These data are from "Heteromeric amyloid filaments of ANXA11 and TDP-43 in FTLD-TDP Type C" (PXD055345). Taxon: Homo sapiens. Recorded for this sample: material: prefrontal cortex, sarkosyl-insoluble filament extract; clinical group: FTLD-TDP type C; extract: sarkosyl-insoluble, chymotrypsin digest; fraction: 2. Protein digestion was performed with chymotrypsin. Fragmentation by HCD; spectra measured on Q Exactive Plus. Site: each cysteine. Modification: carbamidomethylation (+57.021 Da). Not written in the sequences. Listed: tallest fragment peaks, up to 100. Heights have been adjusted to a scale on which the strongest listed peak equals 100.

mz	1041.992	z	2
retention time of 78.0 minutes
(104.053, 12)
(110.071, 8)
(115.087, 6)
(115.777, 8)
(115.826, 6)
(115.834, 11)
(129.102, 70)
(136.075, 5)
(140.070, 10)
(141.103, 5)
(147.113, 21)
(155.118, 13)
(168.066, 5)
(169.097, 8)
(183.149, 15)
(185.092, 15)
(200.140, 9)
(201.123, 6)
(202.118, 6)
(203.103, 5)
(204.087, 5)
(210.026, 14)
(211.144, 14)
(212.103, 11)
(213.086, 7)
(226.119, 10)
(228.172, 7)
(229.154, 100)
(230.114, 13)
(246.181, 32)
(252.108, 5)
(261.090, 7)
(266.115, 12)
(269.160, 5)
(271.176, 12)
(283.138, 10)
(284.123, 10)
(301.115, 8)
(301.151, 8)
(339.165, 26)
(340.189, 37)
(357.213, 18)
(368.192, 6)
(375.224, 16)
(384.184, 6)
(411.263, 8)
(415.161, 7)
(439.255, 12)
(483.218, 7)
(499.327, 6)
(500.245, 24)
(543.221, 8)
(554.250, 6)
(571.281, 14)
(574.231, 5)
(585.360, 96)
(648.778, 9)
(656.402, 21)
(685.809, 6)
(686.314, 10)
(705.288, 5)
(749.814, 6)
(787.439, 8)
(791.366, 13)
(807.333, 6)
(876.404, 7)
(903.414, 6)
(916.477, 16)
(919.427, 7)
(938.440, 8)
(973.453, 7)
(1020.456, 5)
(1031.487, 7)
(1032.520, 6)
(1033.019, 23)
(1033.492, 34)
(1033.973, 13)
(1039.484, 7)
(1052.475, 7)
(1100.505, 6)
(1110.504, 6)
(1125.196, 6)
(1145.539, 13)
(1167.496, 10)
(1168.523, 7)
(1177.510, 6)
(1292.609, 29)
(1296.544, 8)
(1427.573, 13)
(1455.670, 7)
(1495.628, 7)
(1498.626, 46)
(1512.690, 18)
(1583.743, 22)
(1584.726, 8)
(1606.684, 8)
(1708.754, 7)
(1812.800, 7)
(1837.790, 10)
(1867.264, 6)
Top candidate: KAANDAGYFNDEMAPIEVK - 99%
PTMs: none
Molecular formula: C91H139N23O31S
Theoretical neutral mass: 2081.9728 Da
Explained intensity: 64%
Backbone bonds with an ion: 15 of 18
Protein's organism: Homo sapiens
Termini: one end was not made by the enzyme
Fragment annotation:
y1: 147.11
y2: 246.18
y3: 375.22
y5: 585.36
y6: 656.40
y7: 787.44
y8: 916.48
y10: 1145.54
y11: 1292.61
y12: 1455.67
y13: 1512.69
y14: 1583.74
y16: 1812.80
b2: 200.14
b3: 271.18
b5: 500.25
b6: 571.28
b8: 791.37
b9: 938.44
b10: 1052.48
b11: 1167.50
b12: 1296.54
b12²⁺: 648.78
b13: 1427.57
b14: 1498.63
b14²⁺: 749.81
b16: 1708.75
b17: 1837.79
y1-H2O: 129.10
y2-H2O: 228.17
y2-NH3: 229.15
y3-H2O: 357.21
b4-NH3: 368.19
b5-NH3: 483.22
b6-NH3: 554.25
b13-H2O²⁺: 705.29
prec-NH3²⁺: 1033.49
int(AP-CO): 141.10
int(AP): 169.10
int(PI-CO): 183.15
int(PI): 211.14
int(EM): 261.09
int(AND): 301.12
int(PIEV): 439.26
imm. M: 104.05
imm. Y: 136.08